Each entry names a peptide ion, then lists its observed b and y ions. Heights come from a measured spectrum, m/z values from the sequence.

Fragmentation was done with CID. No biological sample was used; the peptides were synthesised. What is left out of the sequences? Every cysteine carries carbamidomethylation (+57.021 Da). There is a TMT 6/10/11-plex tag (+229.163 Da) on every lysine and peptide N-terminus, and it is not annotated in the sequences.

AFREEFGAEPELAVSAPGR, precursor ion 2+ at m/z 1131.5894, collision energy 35
(329.19 4) [y3]
(400.23 4) [y4]
(448.28 2) [b2]
(487.26 6) [y5]
(563.30 4) [y11^2]
(586.33 4) [y6]
(604.38 6) [b3]
(633.82 6) [b9^2]
(657.37 4) [y7]
(733.42 12) [b4]
(746.87 10) [b11^2]
(765.38 1) [y15^2]
(770.45 33) [y8]
(803.41 15) [b12^2]
(829.90 6) [y16^2]
(838.93 25) [b13^2]
(862.46 23) [b5]
(888.46 14) [b14^2]
(899.49 4) [y9]
(907.96 6) [y17^2]
(931.98 8) [b15^2]
(967.50 5) [b16^2]
(981.49 7) [y18^2]
(996.55 100) [y10]
(1009.53 6) [b6]
(1016.02 2) [b17^2]
(1044.53 10) [b18^2]
(1066.55 11) [b7]
(1137.59 6) [b8]
(1196.63 4) [y12]
(1253.65 10) [y13]
(1266.63 71) [b9]
(1363.68 2) [b10]
(1400.72 28) [y14]
(1492.73 23) [b11]
(1529.76 8) [y15]
(1605.81 4) [b12]
(1658.80 9) [y16]
(1676.85 4) [b13]
(1775.92 5) [b14]
(1862.95 2) [b15]
(1933.99 9) [b16]
(1961.97 1) [y18]

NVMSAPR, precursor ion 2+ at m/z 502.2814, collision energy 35
(175.12 33) [y1]
(215.62 3) [y4^2]
(272.17 22) [y2]
(281.14 2) [y5^2]
(330.68 4) [y6^2]
(343.21 9) [y3]
(344.21 33) [b1]
(430.24 20) [y4]
(443.28 32) [b2]
(561.28 39) [y5]
(574.32 30) [b3]
(660.35 28) [y6]
(661.35 47) [b4]
(732.39 100) [b5]
(829.44 19) [b6]

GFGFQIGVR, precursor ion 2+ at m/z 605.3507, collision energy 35
(175.12 8) [y1]
(274.19 2) [y2]
(287.19 14) [b1]
(331.21 7) [y3]
(434.26 15) [b2]
(444.29 10) [y4]
(491.28 28) [b3]
(572.35 11) [y5]
(638.35 32) [b4]
(719.42 10) [y6]
(766.41 100) [b5]
(776.44 32) [y7]
(879.49 42) [b6]
(923.51 18) [y8]
(936.51 56) [b7]
(1035.58 38) [b8]

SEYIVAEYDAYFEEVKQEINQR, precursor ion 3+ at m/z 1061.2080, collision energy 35
(317.20 2) [b1]
(330.18 4) [y5^2]
(417.22 9) [y3]
(446.24 25) [b2]
(530.30 15) [y4]
(572.84 15) [y7^2]
(609.31 42) [b3]
(622.37 24) [y8^2]
(659.35 11) [y5]
(686.89 15) [y9^2]
(722.39 49) [b4]
(751.41 4) [y10^2]
(787.41 27) [y6]
(821.46 53) [b5]
(824.95 20) [y11^2]
(892.50 40) [b6]
(906.48 18) [y12^2]
(942.00 100) [y13^2]
(999.51 18) [y14^2]
(1021.54 51) [b7]
(1081.04 25) [y15^2]
(1144.66 35) [y7]
(1145.56 20) [y16^2]
(1181.08 62) [y17^2]
(1184.60 9) [b8]
(1198.11 18) [b16^2]
(1230.62 49) [y18^2]
(1243.73 22) [y8]
(1262.14 20) [b17^2]
(1287.16 29) [y19^2]
(1299.63 85) [b9]
(1326.66 27) [b18^2]
(1368.69 42) [y20^2]
(1370.67 27) [b10]
(1372.77 22) [y9]
(1383.20 24) [b19^2]
(1433.21 13) [y21^2]
(1440.22 20) [b20^2]
(1501.82 9) [y10]
(1504.25 38) [b21^2]
(1533.73 16) [b11]
(1648.89 13) [y11]
(1680.80 7) [b12]
(1809.84 4) [b13]
(1811.95 9) [y12]
(1882.99 5) [y13]
(1998.01 2) [y14]

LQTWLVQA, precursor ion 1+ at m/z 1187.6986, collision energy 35
(343.25 4) [b1]
(471.31 21) [b2]
(572.36 29) [b3]
(758.44 54) [b4]
(871.52 100) [b5]
(970.59 79) [b6]
(1098.65 17) [b7]

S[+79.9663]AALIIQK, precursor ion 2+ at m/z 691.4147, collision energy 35
(376.28 86) [y1]
(397.17 18) [b1]
(422.30 1) [y5^2]
(457.82 10) [y6^2]
(468.21 8) [b2]
(504.33 54) [y2]
(539.24 34) [b3]
(617.42 100) [y3]
(652.33 76) [b4]
(730.50 56) [y4]
(765.41 45) [b5]
(843.59 41) [y5]
(878.49 24) [b6]
(914.62 25) [y6]
(985.66 46) [y7]
(1006.55 23) [b7]

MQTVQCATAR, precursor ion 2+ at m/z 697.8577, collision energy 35
(246.16 4) [y2]
(347.20 9) [y3]
(353.67 5) [y6^2]
(361.21 47) [b1]
(418.24 16) [y4]
(453.73 4) [y8^2]
(489.27 91) [b2]
(517.76 11) [y9^2]
(578.27 32) [y5]
(590.32 58) [b3]
(706.33 26) [y6]
(805.40 49) [y7]
(817.44 86) [b5]
(906.45 72) [y8]
(977.47 35) [b6]
(1034.50 100) [y9]
(1048.51 39) [b7]
(1149.56 26) [b8]
(1220.60 30) [b9]

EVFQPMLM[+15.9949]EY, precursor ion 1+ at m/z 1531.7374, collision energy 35
(458.16 6) [y3]
(571.24 1) [y4]
(605.35 17) [b3]
(733.41 100) [b4]
(799.34 22) [y6]
(830.46 6) [b5]
(927.40 3) [y7]
(961.50 33) [b6]
(1074.59 65) [b7]
(1173.53 1) [y9]
(1221.62 24) [b8]
(1350.66 43) [b9]

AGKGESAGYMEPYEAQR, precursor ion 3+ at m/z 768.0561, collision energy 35
(301.21 10) [b1]
(303.18 6) [y2]
(358.23 10) [b2]
(374.21 42) [y3]
(382.19 3) [y6^2]
(386.76 6) [b4^2]
(451.28 65) [b5^2]
(494.80 31) [b6^2]
(503.26 5) [y4]
(530.31 40) [b7^2]
(558.82 73) [b8^2]
(593.76 5) [y9^2]
(622.27 3) [y10^2]
(640.36 100) [b9^2]
(666.32 5) [y5]
(701.31 6) [y12^2]
(705.88 98) [b10^2]
(715.49 5) [b3]
(763.37 63) [y6]
(770.40 8) [b11^2]
(794.34 10) [y14^2]
(818.92 19) [b12^2]
(892.42 31) [y7]
(900.46 26) [b13^2]
(901.55 10) [b5]
(964.98 92) [b14^2]
(972.97 5) [y15^2]
(988.58 5) [b6]
(1000.50 45) [b15^2]
(1001.48 50) [y16^2]
(1023.46 32) [y8]
(1059.62 8) [b7]
(1064.52 42) [b16^2]
(1116.64 3) [b8]
(1186.52 11) [y9]
(1243.54 21) [y10]
(1279.70 6) [b9]
(1314.58 8) [y11]
(1401.61 21) [y12]
(1410.75 3) [b10]
(1539.79 8) [b11]
(1587.67 3) [y14]

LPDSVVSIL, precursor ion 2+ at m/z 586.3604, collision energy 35
(332.22 25) [y3]
(431.29 25) [y4]
(741.43 50) [b5]
(840.50 100) [b6]
(927.53 75) [b7]

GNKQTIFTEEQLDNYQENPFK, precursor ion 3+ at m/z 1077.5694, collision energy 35
(376.28 32) [y1]
(443.78 4) [b4^2]
(494.30 10) [b5^2]
(523.34 7) [y2]
(550.85 11) [b6^2]
(577.81 1) [y7^2]
(620.40 73) [y3]
(624.38 10) [b7^2]
(634.83 3) [y8^2]
(674.90 5) [b8^2]
(692.34 1) [y9^2]
(734.44 40) [y4]
(739.42 22) [b9^2]
(748.88 3) [y10^2]
(758.49 3) [b3]
(803.95 36) [b10^2]
(812.91 8) [y11^2]
(863.48 30) [y5]
(867.97 81) [b11^2]
(877.43 3) [y12^2]
(886.55 5) [b4]
(924.52 53) [b12^2]
(941.95 7) [y13^2]
(982.03 100) [b13^2]
(987.60 4) [b5]
(991.54 34) [y6]
(992.48 16) [y14^2]
(1039.05 21) [b14^2]
(1066.01 14) [y15^2]
(1100.68 12) [b6]
(1120.58 52) [b15^2]
(1122.55 4) [y16^2]
(1154.60 22) [y7]
(1184.61 48) [b16^2]
(1237.11 3) [y18^2]
(1247.75 7) [b7]
(1249.13 78) [b17^2]
(1268.65 32) [y8]
(1306.16 99) [b18^2]
(1348.80 5) [b8]
(1354.68 10) [b19^2]
(1383.67 33) [y9]
(1415.74 3) [y19^2]
(1428.22 27) [b20^2]
(1472.76 1) [y20^2]
(1477.84 5) [b9]
(1496.76 10) [y10]
(1606.88 7) [b10]
(1624.82 5) [y11]
(1734.94 4) [b11]
(1753.86 4) [y12]
(1848.03 1) [b12]
(1963.05 3) [b13]
(1983.95 3) [y14]